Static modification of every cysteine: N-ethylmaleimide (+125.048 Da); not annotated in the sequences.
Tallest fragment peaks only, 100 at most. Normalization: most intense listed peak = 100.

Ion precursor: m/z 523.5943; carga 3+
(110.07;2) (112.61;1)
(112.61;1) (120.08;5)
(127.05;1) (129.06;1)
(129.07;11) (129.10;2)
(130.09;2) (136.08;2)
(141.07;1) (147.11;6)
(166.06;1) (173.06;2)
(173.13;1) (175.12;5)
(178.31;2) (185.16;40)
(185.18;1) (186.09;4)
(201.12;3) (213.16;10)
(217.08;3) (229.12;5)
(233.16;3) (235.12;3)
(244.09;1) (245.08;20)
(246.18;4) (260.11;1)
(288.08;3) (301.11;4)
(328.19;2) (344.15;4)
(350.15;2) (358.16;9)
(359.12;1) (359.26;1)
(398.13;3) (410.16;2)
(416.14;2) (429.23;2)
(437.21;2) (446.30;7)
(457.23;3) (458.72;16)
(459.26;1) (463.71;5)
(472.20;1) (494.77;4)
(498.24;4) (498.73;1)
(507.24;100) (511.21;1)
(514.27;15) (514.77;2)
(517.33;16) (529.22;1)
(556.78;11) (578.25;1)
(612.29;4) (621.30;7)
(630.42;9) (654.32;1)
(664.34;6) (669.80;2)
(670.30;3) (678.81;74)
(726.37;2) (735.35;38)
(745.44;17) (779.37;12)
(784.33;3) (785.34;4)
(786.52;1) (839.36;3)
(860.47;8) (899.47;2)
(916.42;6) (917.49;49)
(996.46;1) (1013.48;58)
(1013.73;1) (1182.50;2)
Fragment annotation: 175.12 is y1; 437.21 is y3; 664.34 is y5; 779.37 is y6; 916.42 is y7; 458.72 is y7 2+; 1013.48 is y8; 507.24 is y8 2+; 556.78 is y9 2+; 621.30 is y10 2+; 678.81 is y11 2+; 735.35 is y12 2+; 213.16 is b2; 328.19 is b3; 457.23 is b4; 996.46 is y8-NH3; 498.24 is y8-H2O 2+; 498.73 is y8-NH3 2+; 612.29 is y10-H2O 2+; 669.80 is y11-H2O 2+; 670.30 is y11-NH3 2+; 185.16 is a2; 429.23 is a4; 201.12 is int LD-CO; 217.08 is int DE-CO; 229.12 is int LD; 235.12 is int PH; 245.08 is int DE; 344.15 is int DEV; 350.15 is int PHD; 358.16 is int LDE; 110.07 is imm. H; 120.08 is imm. F
Potential peptides:
- VLDEVPHDNLFDR, 99%
Theoretical neutral mass: 1567.7631 Da
Explained intensity: 67%
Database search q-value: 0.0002
Measured neutral mass: 1567.761 Da
Probable co-eluting peptide: GAGDDLASLVK, charge 2, m/z 523.28; its peaks: 129.07 is b2; 147.11 is y1; 186.09 is b3; 246.18 is y2; 301.11 is b4; 359.26 is y3; 416.14 is b5; 446.30 is y4; 517.33 is y5; 529.22 is b6; 630.42 is y6; 745.44 is y7; 860.47 is y8; 917.49 is y9

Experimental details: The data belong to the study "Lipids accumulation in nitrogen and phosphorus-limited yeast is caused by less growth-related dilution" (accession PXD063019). Organisms in this study: Yarrowia lipolytica and Rhodotorula toruloides. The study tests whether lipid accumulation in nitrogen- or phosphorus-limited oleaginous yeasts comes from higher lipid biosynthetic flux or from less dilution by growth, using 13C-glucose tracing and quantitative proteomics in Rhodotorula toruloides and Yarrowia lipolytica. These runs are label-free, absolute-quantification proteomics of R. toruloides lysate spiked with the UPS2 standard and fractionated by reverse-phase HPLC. Experimental condition: strain: IFO0880; material: cells; method: label-free data-dependent acquisition, Orbitrap Fusion Lumos. Protease used: trypsin. Fragmented by HCD.